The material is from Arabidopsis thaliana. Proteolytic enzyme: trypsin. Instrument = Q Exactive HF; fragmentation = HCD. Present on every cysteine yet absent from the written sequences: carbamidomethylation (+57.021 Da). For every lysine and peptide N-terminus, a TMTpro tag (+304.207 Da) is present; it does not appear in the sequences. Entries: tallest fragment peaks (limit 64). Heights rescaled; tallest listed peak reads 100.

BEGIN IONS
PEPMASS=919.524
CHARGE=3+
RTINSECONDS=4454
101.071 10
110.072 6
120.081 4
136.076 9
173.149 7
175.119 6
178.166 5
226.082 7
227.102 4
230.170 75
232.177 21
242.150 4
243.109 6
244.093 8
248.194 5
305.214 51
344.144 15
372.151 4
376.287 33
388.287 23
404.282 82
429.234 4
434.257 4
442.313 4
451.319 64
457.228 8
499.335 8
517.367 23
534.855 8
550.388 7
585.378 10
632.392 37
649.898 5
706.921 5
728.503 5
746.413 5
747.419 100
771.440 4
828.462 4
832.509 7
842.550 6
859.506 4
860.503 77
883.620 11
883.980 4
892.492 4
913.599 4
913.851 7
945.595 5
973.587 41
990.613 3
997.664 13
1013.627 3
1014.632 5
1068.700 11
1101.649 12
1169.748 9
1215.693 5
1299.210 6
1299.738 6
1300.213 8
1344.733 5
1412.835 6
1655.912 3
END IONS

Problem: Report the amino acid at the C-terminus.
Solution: Lysine (K).

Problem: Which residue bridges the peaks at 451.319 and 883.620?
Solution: Difference 432.301, in line with lysine (K) with a TMTpro tag (residue mass 432.302).

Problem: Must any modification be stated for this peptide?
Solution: No.

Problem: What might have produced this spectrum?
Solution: VLDDLIQNENETANKK (secure, 99%)

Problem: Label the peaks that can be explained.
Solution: {"101.071": "imm Q", "226.082": "int. NE-H2O", "242.150": "int. IQ", "243.109": "int. QN", "244.093": "int. NE", "305.214": "tag ion", "344.144": "int. LDD", "372.151": "int. QNE", "376.287": "a1", "404.282": "b1", "442.313": "y2++", "451.319": "y1", "457.228": "int. LDDL", "499.335": "y3++", "517.367": "b2", "534.855": "y4++", "585.378": "y5++", "632.392": "b3", "649.898": "y6++", "706.921": "y7++", "747.419": "b4", "771.440": "y8++", "828.462": "y9++", "832.509": "a5", "860.503": "b5", "883.620": "y2", "883.980": "y10-NH3++", "892.492": "y10++", "913.851": "prec-NH3+++", "945.595": "a6", "973.587": "b6", "997.664": "y3", "1068.700": "y4", "1101.649": "b7", "1169.748": "y5", "1215.693": "b8", "1344.733": "b9", "1412.835": "y7", "1655.912": "y9"}

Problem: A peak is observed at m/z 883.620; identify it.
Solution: m/z 883.620 is identified as y2, representing the last 2 residues (KK), charge 1+.

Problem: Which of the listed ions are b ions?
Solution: b1, b2, b3, b4, b5, b6, b7, b8 and b9.

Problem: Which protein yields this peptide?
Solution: Tripeptidyl-peptidase 2 (TPP2, F4JVN6), residues 1329 to 1344 (shared; other genes: 3).

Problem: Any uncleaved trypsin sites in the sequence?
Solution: The enzyme failed to cut after K15, giving a count of 1.